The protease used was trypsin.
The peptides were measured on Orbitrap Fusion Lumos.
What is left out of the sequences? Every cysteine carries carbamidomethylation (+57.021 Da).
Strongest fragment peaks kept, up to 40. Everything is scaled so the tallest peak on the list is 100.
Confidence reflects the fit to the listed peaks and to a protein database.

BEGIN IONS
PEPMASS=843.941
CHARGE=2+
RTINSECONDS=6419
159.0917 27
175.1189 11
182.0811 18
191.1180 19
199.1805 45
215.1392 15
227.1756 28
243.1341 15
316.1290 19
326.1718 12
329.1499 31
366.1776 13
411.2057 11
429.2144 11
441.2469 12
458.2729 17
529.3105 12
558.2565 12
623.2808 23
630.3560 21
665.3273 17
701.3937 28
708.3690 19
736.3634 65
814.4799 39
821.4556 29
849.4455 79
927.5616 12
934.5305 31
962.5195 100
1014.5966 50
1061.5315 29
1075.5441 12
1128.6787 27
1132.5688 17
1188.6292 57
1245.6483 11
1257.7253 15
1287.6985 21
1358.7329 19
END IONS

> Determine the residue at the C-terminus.
The residue is tyrosine (Y).

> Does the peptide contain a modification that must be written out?
Nope.

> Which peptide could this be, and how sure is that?
#1 ILAGELDHLPEVAFY | 0.99

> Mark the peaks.
182.0811 is y1, 199.1805 is a2, 227.1756 is b2, 326.1718 is internal-PEV, 329.1499 is y2, 366.1776 is internal-LDH, 821.4556 is a8, 849.4455 is b8, 1188.6292 is b11, 1287.6985 is b12, 1358.7329 is b13

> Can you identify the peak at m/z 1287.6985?
It is b12 at m/z 1287.6985: the first 12 residues (ILAGELDHLPEV), charge 1+.

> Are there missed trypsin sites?
No.

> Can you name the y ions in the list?
y1 and y2.